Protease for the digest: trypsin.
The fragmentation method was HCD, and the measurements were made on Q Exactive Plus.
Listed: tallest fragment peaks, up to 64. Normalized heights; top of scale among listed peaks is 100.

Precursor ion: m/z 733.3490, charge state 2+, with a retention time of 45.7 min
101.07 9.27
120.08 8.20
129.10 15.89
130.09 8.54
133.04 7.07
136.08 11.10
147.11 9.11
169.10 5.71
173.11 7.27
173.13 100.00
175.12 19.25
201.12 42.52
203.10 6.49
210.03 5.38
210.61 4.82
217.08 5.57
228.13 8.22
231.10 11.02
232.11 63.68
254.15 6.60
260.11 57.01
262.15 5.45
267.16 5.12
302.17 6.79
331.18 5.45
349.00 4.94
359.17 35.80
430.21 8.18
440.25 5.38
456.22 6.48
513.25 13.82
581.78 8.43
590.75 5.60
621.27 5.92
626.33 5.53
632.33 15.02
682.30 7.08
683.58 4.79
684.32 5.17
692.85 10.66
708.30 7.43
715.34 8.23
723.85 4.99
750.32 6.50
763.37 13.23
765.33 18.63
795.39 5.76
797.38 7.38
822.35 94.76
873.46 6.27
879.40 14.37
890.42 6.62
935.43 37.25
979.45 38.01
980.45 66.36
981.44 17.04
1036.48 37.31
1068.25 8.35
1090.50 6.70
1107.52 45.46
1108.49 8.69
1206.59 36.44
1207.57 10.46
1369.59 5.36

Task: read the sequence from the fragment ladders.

In neutral form, the 2+ precursor at m/z 733.3490 has a mass of 1464.683 Da.

The y series is read from the C-terminus and starts from water plus a proton (19.018):
y1 175.12: +156.10 = R
y2 262.15: +87.03 = S
y 621.27: +359.12 = an unread stretch
y 708.30: +87.03 = S
y 765.33: +57.03 = G
y 822.35: +57.02 = G
y 935.43: +113.08 = L/I
y 1036.48: +101.05 = T
y 1107.52: +71.04 = A
y 1206.59: +99.07 = V
From: last y ion; to: whole peptide (MH+); difference: 259.10 = tentatively C(+57.02) + V, or M + Q, order unknown

Reading the b ions from the N-terminus, with a proton (1.007) as the start:
b2 260.11: +259.10 = tentatively C(+57.02) + V, or M + Q, order unknown
b3 359.17: +99.06 = V
b4 430.21: +71.04 = A

Result: {259.10}VATLGGS{359.12}SR, incomplete where a mass is shown. Any L could be I.

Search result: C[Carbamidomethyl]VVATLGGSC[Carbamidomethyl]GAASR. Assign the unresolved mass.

C[Carbamidomethyl]V weighs 259.099, for the gap of 259.10.
C[Carbamidomethyl]GAA weighs 359.126, for the gap of 359.12.
The peptide's calculated mass is 1464.681 Da.

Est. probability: 0.99
Fragment assignments:
y1+: 175.12
y2+: 262.15
y6+: 621.27
y7+: 708.30
y8+: 765.33
y9+: 822.35
y10+: 935.43
y11+: 1036.48
y12+: 1107.52
y13+: 1206.59
b2+: 260.11
b3+: 359.17
b4+: 430.21
y12-NH3+: 1090.50
b5-H2O+: 513.25
b6-H2O+: 626.33
a1+: 133.04
a2+: 232.11
a3+: 331.18
int(LGG): 228.13